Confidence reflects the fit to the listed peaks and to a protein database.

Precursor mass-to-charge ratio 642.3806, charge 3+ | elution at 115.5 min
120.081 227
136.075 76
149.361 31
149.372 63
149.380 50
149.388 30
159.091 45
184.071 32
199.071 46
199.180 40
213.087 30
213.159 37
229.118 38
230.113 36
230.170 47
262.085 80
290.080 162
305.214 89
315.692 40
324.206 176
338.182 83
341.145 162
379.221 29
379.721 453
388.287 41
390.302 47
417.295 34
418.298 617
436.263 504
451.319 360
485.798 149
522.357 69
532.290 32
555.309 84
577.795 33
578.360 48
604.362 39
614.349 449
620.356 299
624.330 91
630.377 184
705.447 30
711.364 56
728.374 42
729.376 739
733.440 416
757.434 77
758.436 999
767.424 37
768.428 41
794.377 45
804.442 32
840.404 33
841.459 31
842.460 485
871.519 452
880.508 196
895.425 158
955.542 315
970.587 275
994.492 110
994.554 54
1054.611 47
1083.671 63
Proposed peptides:
1) [+304.2071]-IPDQLVILDM[+31.9898]K[+304.2071] - 0.90
Precursor error: -0.0 ppm; Share of listed intensity explained: 55%; Backbone bonds with an ion: 9 of 10; Source protein: Transmembrane emp24 domain-containing protein 10 (TMED10, P49755); Protein's organism: Homo sapiens; Observed mass: 1924.120 Da; Stretches of unproven order: P2-D3
Annotated peaks: 213.087 -> internal PD | 213.159 -> internal LV | 229.118 -> internal LD | 305.214 -> tag ion | 341.145 -> internal PDQ | 390.302 -> a1 | 418.298 -> b1 | 451.319 -> y1 | 614.349 -> y2 | 630.377 -> b3 | 711.364 -> y3-H2O | 729.376 -> y3 | 758.436 -> b4 | 842.460 -> y4 | 871.519 -> b5 | 955.542 -> y5 | 970.587 -> b6 | 1054.611 -> y6 | 1083.671 -> b7

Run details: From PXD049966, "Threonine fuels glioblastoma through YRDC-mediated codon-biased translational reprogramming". The sample analysed here came from Homo sapiens. Sample details: strain: GSC456; material: glioblastoma stem cells; health: glioblastoma; fraction: 04. Protease for the digest: trypsin. Instrument and fragmentation method: Orbitrap Fusion Lumos, HCD.